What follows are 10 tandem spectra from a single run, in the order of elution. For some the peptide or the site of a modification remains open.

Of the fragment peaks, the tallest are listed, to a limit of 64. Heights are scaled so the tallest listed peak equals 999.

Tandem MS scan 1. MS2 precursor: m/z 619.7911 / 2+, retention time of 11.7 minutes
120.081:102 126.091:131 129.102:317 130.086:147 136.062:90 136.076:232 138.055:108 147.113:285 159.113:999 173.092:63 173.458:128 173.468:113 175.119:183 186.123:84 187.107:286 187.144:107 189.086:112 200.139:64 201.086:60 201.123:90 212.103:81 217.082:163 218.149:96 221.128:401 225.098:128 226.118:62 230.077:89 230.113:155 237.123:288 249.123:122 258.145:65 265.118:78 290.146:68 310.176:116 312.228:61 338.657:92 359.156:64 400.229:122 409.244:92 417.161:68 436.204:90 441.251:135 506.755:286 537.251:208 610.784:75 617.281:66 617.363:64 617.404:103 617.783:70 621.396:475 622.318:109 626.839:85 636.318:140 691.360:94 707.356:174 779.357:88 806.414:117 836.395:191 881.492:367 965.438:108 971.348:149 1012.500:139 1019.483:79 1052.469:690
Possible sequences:
  DNNLDEMKEK selected as M+3 (0.35)
  anything else (0.65)
Interpreted peaks: 129.10 y1-H2O; 147.11 y1; 130.09 y1-NH3; 230.08 b2; 779.36 y6; 258.15 y2-H2O

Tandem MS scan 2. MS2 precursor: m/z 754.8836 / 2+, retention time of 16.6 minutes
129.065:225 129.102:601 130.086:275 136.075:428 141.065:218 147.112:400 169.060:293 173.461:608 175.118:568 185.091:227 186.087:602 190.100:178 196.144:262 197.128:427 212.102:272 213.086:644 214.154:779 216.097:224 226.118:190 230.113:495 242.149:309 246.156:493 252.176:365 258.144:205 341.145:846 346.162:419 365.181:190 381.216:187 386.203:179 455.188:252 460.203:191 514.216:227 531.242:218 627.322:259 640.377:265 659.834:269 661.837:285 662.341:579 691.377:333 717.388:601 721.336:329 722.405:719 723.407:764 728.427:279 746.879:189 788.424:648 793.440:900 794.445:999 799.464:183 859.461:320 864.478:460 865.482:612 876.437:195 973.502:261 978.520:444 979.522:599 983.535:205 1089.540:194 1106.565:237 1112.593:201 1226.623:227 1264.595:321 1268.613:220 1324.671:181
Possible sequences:
  QISAASNLSTEEQK selected as M+3 (0.45)
  anything else (0.55)
Interpreted peaks: 214.15 a2; 129.10 y1-H2O; 147.11 y1; 721.34 y6; 1264.60 y12; 242.15 b2; 130.09 y1-NH3; 973.50 b10; 258.14 y2-NH3; 386.20 y3-H2O

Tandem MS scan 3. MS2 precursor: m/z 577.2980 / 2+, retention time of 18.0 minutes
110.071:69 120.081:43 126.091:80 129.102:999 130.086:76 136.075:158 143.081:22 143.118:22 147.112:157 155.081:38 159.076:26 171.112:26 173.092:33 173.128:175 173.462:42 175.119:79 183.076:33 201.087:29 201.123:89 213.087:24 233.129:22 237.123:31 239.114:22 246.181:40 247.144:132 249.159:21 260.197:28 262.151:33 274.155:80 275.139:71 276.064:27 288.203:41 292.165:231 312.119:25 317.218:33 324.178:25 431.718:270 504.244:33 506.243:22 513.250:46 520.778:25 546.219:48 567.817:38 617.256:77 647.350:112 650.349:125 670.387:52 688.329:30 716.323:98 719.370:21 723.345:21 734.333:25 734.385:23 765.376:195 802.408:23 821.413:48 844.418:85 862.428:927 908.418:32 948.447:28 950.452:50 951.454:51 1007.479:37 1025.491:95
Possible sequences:
  KYPN[+0.9840]GFEAVK (0.99)
Interpreted peaks: 129.10 y1-H2O; 862.43 y8; 431.72 y8²⁺; 292.17 b2; 765.38 y7; 136.08 Imm-Y; 147.11 y1; 650.35 y6; 1025.49 y9; 844.42 y8-H2O; 274.16 b2-H2O; 617.26 int(PN[+0.9840]GFEA); 130.09 y1-NH3; 275.14 b2-NH3; 546.22 int(PN[+0.9840]GFE); 513.25 y9²⁺; 120.08 Imm-F; 246.18 y2; 1007.48 b9; 173.09 int(EA-CO); 317.22 y3; 183.08 int(EA-H2O); 504.24 b4; 908.42 b8; 201.09 int(EA); 171.11 int(AV); 213.09 int(PN[+0.9840]); 143.12 int(AV-CO)

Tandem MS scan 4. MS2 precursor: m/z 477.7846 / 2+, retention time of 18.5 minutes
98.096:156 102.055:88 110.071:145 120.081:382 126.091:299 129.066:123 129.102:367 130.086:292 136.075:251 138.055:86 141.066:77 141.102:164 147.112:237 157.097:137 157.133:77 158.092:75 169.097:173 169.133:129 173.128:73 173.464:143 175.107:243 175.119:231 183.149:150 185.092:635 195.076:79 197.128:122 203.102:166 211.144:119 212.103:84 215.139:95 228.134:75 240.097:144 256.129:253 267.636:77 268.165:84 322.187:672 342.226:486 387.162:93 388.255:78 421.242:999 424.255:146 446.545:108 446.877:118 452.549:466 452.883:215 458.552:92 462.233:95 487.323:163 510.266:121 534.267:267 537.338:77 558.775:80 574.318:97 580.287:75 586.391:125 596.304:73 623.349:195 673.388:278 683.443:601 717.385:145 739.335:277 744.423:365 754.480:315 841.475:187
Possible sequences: no confident match

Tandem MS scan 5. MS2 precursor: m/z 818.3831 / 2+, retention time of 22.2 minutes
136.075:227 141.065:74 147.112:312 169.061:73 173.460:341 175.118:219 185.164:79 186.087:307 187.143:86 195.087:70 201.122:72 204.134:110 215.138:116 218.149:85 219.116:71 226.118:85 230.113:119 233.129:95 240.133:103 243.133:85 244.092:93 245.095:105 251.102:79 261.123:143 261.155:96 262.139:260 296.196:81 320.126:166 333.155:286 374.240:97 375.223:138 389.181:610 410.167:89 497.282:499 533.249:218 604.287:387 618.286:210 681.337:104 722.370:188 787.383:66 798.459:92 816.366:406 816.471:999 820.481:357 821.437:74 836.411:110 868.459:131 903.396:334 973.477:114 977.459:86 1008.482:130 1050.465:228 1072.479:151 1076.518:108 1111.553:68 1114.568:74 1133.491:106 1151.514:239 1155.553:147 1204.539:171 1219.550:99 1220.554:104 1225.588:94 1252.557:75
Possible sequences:
  ANFVAC[+57.0215]HNPSYIN[+0.9840]K (0.95)
Interpreted peaks: 147.11 y1; 186.09 b2; 333.16 b3; 262.14 y2; 136.08 Imm-Y; 722.37 y6; 1204.54 y10; 375.22 y3; 973.48 y8; 836.41 y7; 1133.49 y9; 169.06 b2-NH3

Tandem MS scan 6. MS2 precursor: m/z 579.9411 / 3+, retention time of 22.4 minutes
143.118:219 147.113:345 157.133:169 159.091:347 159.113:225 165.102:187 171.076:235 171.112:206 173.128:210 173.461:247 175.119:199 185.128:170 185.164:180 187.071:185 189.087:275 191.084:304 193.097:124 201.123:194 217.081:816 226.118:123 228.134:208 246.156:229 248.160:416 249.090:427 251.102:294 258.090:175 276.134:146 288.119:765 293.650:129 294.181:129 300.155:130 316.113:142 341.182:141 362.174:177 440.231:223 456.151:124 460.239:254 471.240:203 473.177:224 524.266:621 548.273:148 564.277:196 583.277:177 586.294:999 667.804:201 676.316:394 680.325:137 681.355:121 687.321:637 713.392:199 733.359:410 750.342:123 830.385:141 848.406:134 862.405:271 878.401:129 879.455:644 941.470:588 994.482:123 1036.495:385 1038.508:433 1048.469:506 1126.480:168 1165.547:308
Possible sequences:
  M[+15.9949]TLPC[+57.0215]LDENGKPDTK selected as M+3 (0.35)
  anything else (0.65)
Interpreted peaks: 687.32 y12²⁺; 249.09 b2; 248.16 y2; 147.11 y1; 460.24 y4; 362.17 b3

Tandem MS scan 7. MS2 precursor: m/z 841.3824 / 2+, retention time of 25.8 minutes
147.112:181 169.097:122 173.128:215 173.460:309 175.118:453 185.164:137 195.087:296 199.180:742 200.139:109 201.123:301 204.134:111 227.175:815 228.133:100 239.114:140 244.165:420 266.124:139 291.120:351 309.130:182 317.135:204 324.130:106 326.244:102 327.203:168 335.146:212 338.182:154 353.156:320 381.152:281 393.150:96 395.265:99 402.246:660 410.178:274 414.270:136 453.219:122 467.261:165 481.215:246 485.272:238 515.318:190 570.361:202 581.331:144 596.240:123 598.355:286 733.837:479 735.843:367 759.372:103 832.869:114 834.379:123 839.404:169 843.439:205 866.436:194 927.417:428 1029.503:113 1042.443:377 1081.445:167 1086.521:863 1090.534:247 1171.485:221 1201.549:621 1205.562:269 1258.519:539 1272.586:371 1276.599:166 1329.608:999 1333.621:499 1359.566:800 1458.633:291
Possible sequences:
  NTHGAN[+0.9840]GYSYVDLNR (0.99)
Interpreted peaks: 1329.61 y12; 1086.52 y9; 402.25 y3; 1201.55 y10; 733.84 y13²⁺; 175.12 y1; 1272.59 y11; 353.16 b3; 381.15 int(HGAN[+0.9840]); 410.18 b4; 481.22 b5; 335.15 b3-H2O; 866.44 y7; 266.12 int(HGA); 596.24 b6; 453.22 a5; 832.87 parent-NH3²⁺; 1029.50 y8; 393.15 b4-NH3

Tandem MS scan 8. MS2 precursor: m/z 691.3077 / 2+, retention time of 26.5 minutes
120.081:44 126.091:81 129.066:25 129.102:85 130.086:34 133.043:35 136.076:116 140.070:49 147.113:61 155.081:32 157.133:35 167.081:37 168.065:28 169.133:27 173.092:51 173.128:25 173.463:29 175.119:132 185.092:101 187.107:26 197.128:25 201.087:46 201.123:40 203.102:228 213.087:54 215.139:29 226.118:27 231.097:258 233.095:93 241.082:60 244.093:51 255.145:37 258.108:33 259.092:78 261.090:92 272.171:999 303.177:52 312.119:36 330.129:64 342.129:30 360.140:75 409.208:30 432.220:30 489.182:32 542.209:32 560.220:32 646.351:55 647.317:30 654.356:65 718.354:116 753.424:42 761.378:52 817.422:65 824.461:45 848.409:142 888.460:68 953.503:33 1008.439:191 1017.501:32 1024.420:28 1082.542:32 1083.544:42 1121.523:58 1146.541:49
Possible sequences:
  EMIC[+57.0215]SDTVE[+14.0157]QR (0.40)
  EMIC[+57.0215]SD[+14.0157]TVEQR (0.20)
  anything else (0.40)
Interpreted peaks, assuming the first: 1008.44 y8; 848.41 y7; 175.12 y1; 233.10 a2; 261.09 b2; 1121.52 y9; 646.35 y5; 303.18 y2; 761.38 y6; 133.04 Imm-C(cam)

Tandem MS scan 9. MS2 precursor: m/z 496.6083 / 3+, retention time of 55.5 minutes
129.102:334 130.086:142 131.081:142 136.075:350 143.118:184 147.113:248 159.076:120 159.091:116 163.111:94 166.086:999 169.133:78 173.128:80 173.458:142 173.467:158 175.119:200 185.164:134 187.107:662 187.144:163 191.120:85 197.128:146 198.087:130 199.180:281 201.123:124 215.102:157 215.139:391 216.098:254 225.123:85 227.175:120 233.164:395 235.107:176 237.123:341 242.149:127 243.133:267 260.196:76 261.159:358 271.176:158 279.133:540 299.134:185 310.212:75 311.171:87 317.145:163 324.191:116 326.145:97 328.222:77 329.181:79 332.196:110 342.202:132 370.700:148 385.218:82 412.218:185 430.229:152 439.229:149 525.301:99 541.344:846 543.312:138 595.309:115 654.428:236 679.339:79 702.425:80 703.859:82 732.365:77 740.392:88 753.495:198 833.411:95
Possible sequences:
  DVLLTLTHN[+0.9840]GYIK (0.80)
  anything else (0.20)
Interpreted peaks: 187.11 a2; 136.08 Imm-Y; 129.10 y1-H2O; 147.11 y1; 215.10 b2; 130.09 y1-NH3; 595.31 y5; 833.41 y7; 732.37 y6; 260.20 y2

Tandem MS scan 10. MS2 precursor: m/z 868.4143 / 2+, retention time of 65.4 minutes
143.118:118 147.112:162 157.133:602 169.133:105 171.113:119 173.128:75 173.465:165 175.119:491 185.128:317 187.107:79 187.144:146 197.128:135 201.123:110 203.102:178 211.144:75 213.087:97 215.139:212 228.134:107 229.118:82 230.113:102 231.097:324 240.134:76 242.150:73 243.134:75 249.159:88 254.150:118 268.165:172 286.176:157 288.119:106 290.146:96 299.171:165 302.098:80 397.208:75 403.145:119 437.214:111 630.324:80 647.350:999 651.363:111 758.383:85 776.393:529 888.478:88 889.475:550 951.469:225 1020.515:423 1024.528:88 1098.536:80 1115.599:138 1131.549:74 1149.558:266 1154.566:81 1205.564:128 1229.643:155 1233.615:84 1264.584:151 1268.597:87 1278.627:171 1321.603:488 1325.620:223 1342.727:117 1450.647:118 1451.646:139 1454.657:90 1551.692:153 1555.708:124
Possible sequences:
  AITEGDEMIEPLFDR (0.99)
Interpreted peaks: 647.35 y5; 157.13 a2; 889.48 y7; 776.39 y6; 175.12 y1; 1321.60 y11; 1020.52 y8; 231.10 int(TE); 185.13 b2; 1149.56 y9; 215.14 int(IT); 203.10 int(TE-CO); 268.17 b3-H2O; 286.18 b3; 1551.69 y13; 1264.58 y10; 187.14 int(IT-CO); 1451.65 y12+i; 197.13 int(IT-H2O); 403.15 int(TEGD); 1450.65 y12; 437.21 y3; 288.12 int(TEG); 213.09 int(TE-H2O); 290.15 y2; 758.38 y6-H2O; 302.10 int(EGD); 630.32 y5-NH3; 243.13 int(IE); 211.14 int(PL); 397.21 b4-H2O; 1131.55 y9-H2O

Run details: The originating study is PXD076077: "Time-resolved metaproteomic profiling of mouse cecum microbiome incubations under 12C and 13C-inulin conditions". Digestion: trypsin. Mass spectrometer Orbitrap Fusion, fragmentation HCD.